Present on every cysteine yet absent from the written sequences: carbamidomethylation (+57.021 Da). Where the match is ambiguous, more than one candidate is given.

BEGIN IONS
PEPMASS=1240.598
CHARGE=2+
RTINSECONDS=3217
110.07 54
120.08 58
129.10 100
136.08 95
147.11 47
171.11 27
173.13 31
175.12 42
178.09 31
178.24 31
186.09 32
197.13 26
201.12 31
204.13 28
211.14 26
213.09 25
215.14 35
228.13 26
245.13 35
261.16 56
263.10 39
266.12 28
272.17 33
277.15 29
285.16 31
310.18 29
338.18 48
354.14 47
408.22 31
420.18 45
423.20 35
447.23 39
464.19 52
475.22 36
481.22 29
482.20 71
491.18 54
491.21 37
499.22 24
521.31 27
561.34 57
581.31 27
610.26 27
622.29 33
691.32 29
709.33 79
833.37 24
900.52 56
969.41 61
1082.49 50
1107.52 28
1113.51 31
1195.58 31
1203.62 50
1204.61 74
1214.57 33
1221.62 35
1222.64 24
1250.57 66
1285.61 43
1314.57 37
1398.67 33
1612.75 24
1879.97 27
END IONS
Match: ESHQQVMELIATFSDNELFNK (prob. 90%)
Modified residues: none | Molecular formula: C108H166N28O37S | Monoisotopic mass: 2479.1689 Da | Cleavages seen: 13 of 20 | Neutral mass: 2479.181 Da
Peak assignments: 129.10: y1-18, 709.33: b6, 482.20: b4, 969.41: b8, 120.08: F immonium, 261.16: y2, 110.07: H immonium, 464.19: b4-18, 1082.49: b9, 147.11: y1, 354.14: b3, 1285.61: y11, 1214.57: y10, 1195.58: b10, 1113.51: y9, 408.22: y3, 691.32: b6-18, 481.22: internal SHQQ, 521.31: y4, 610.26: b5

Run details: Sample organism: Prevotella intermedia ATCC 25611 = DSM 20706. Recorded for this sample: strain: ATCC 25611; medium: brain-heart infusion and tryptic soy broth with hemin, vitamin K and cysteine; time: 24 h growth. For digestion, trypsin was used. Instrument: Orbitrap Fusion Lumos.